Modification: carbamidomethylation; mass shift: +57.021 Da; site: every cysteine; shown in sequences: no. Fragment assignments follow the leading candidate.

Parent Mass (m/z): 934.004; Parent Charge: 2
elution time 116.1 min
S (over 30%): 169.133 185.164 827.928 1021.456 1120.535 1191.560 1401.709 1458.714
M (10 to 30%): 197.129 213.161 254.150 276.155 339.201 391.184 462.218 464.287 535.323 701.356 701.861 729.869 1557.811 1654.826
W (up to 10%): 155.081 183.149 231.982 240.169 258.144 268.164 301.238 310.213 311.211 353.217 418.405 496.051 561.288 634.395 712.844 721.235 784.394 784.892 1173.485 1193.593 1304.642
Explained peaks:
m/z 155.081: internal GP
m/z 169.133: internal PV-CO
m/z 185.164: a2
m/z 197.129: internal PV
m/z 213.161: b2
m/z 254.150: internal PVG
m/z 258.144: y2-H2O
m/z 268.164: internal GPI
m/z 276.155: y2
m/z 310.213: b3
m/z 339.201: internal GPIA
m/z 391.184: y3
m/z 462.218: y4
m/z 464.287: internal PVGPI
m/z 535.323: internal PVGPIA
m/z 561.288: y5
m/z 701.356: y13++
m/z 701.861: y13++ isotope
m/z 729.869: y14++
m/z 827.928: y16++
m/z 1021.456: y9
m/z 1120.535: y10
m/z 1191.560: y11
m/z 1304.642: y12
m/z 1401.709: y13
m/z 1458.714: y14
m/z 1557.811: y15
m/z 1654.826: y16
Peptide: VIPVGPIAVNCSVVADEK
ID confidence: almost certain
Next best: none
PTMs: only the fixed ones | Calculated monoisotopic mass: 1865.9921 Da | Intensity explained: 86% | Backbone bonds with an ion: 12 of 17 | Residues the ladder does not order: V1-I2, N10-V13, E17-K18

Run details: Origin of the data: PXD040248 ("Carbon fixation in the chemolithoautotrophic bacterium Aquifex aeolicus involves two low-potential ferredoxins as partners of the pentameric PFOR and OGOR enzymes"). Sample organism: Aquifex aeolicus. The sample: strain: VF5; material: cells; medium: SME mineral medium with H2/CO2 and thiosulfate; time: late exponential phase; extract: soluble fraction. Digestion: trypsin. Mass spectrometer: Q Exactive. Fragmentation method: HCD.